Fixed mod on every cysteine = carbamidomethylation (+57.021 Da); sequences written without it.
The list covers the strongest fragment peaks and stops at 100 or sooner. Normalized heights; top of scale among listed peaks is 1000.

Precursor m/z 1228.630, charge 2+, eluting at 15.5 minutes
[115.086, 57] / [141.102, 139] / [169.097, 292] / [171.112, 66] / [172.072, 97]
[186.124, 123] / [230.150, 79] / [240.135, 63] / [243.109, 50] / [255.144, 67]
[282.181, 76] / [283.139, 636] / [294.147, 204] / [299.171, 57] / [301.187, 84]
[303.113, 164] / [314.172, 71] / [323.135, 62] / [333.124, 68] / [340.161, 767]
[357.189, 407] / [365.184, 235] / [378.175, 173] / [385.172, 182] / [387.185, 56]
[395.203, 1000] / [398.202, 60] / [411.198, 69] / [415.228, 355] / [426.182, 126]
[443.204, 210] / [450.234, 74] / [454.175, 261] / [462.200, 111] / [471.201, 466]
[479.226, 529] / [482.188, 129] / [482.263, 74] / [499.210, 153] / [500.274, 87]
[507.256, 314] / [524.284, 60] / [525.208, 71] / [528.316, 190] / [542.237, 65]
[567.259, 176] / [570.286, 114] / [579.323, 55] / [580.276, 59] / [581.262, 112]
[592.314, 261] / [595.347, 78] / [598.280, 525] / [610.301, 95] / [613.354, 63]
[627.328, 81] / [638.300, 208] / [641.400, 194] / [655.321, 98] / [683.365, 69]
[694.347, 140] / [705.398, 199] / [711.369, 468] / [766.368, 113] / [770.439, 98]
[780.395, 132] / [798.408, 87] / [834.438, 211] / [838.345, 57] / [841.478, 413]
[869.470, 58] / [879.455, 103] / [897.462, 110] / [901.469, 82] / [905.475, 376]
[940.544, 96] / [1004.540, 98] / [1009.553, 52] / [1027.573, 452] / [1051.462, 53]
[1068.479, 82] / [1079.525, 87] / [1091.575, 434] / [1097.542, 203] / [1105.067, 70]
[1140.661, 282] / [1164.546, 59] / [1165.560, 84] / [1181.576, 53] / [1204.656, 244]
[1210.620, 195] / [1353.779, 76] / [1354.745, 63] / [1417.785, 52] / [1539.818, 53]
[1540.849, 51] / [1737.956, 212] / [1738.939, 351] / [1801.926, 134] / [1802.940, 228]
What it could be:
#1 LAPANGMPTGENVISVAELINAM[+15.9949]K: 99%
Formula: C105H178N28O35S2
Calculated mass: 2455.2451 Da
Bond coverage: 13 of 23
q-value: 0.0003
Order not shown by the fragments: L1-P3, A4-G6, P8-V13, M23-K24
Ion assignments: internal PANG = 340.161, internal PAN = 283.139, y4 = 479.226, internal PTGENV = 598.280, internal PANGM = 471.201, y10-64 = 1027.573, y10 = 1091.575, y8-64 = 841.478, y8 = 905.475, y4-64 = 415.228, b6-17 = 507.256, y11-64 = 1140.661, y5 = 592.314, y11 = 1204.656, y3 = 365.184, y17 13C = 1802.940, y7 = 834.438, b7-17 = 638.300, y2 = 294.147, y6 = 705.398, y6-64 = 641.400, y5-64 = 528.316, internal PTGE = 385.172, internal NGM = 303.113, internal PTGEN = 499.210, y17 = 1801.926, y4-17 = 462.200, y7-64 = 770.439, b7 = 655.321, y9 = 1004.540, y9-64 = 940.544, y21-17(2+) = 1079.525, y3-64 = 301.187, y17(2+) = 901.469, a7 = 627.328, y2-64 = 230.150, b3 = 282.181, y13-64 = 1353.779, b5-17 = 450.234, internal AEL = 314.172, internal NAM[+15.9949] = 333.124, internal APA = 240.135, b6 = 524.284, y17-64(2+) = 869.470, internal INA = 299.171, internal SVAE = 387.185, internal ANG = 243.109

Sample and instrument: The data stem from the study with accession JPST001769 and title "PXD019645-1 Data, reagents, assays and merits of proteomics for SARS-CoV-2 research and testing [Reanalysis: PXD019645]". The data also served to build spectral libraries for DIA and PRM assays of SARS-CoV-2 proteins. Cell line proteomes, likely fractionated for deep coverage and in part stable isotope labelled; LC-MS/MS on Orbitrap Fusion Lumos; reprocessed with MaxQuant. Proteolysis: trypsin. Recorded on Orbitrap Fusion Lumos.